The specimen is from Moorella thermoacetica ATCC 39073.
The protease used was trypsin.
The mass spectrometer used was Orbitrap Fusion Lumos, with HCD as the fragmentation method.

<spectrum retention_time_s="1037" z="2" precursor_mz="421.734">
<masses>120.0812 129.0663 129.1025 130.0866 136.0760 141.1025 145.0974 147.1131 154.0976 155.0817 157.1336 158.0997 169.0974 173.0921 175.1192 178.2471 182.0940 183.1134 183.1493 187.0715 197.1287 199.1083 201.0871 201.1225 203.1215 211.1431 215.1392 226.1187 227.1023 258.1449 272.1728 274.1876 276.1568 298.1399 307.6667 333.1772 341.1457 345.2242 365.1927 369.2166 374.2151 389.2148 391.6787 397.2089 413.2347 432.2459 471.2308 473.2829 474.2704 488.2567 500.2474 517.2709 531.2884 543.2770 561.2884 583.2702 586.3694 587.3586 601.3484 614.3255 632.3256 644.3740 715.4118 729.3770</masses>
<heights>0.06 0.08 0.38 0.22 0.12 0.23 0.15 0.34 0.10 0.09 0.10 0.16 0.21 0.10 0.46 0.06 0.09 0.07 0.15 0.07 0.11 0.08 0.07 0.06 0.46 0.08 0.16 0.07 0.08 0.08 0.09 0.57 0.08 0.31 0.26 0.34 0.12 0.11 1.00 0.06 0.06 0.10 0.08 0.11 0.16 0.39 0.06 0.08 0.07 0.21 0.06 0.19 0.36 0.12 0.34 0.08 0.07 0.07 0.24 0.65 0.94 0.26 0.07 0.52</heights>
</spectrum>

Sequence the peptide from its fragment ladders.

Given a precursor m/z of 421.734 and a charge of 2+, the neutral mass equals 841.453 Da.

For the y series, read from the C-terminus and start from water plus a proton (19.018):
y1 147.1131: +128.0953 = K
y2 276.1568: +129.0437 = E
y3 333.1772: +57.0204 = G
y4 432.2459: +99.0687 = V
y5 561.2884: +129.0425 = E
y6 632.3256: +71.0372 = A
y7 729.3770: +97.0514 = P
Delta (MH+ - last y): 113.08 = L/I

The match is LPAEVGEK (calculated mass 841.455 Da). The masses do not tell L from I, so that choice is not read from the ladders.

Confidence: high
What each peak is:
- 129.1025: y1-H2O
- 130.0866: y1-NH3
- 141.1025: internal PA-CO
- 147.1131: y1
- 169.0974: internal PA
- 173.0921: internal AE-CO
- 183.1493: a2
- 187.0715: internal GE
- 201.0871: internal AE
- 211.1431: b2
- 258.1449: y2-H2O
- 276.1568: y2
- 298.1399: internal PAE
- 333.1772: y3
- 365.1927: y7^2
- 397.2089: internal PAEV
- 432.2459: y4
- 543.2770: y5-H2O
- 561.2884: y5
- 583.2702: internal PAEVGE
- 632.3256: y6
- 729.3770: y7